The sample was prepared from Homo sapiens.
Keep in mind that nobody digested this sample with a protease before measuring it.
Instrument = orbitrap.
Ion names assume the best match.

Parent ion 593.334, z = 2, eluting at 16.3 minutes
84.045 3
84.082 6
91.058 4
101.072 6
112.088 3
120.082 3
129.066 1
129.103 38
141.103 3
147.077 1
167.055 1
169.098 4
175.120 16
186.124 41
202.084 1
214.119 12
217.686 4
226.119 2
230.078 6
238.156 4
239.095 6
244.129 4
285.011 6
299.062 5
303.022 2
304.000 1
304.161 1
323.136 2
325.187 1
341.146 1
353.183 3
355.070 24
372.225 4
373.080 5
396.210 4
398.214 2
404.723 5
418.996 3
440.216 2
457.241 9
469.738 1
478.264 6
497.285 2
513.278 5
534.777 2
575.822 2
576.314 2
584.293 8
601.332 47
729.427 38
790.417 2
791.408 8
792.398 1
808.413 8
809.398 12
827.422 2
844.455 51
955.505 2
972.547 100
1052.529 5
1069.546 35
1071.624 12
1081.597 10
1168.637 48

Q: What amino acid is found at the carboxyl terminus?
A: Arginine, symbol R.

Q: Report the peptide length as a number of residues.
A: A total of 10 residues.

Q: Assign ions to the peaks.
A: [(175.120, "y1+"), (304.161, "y2+"), (601.332, "y5+"), (729.427, "y6+"), (844.455, "y7+"), (972.547, "y8+"), (1071.624, "y9+"), (214.119, "b2+"), (457.241, "b4+"), (827.422, "y7-NH3+"), (478.264, "y8-NH3++"), (325.187, "b3-NH3+"), (440.216, "b4-NH3+"), (186.124, "a2+"), (244.129, "internal KD"), (372.225, "internal KDK"), (84.045, "imm. E-H2O"), (84.082, "imm. K-NH3"), (112.088, "imm. R-NH3")]

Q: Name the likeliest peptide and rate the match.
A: NVKDKPTVER (very high)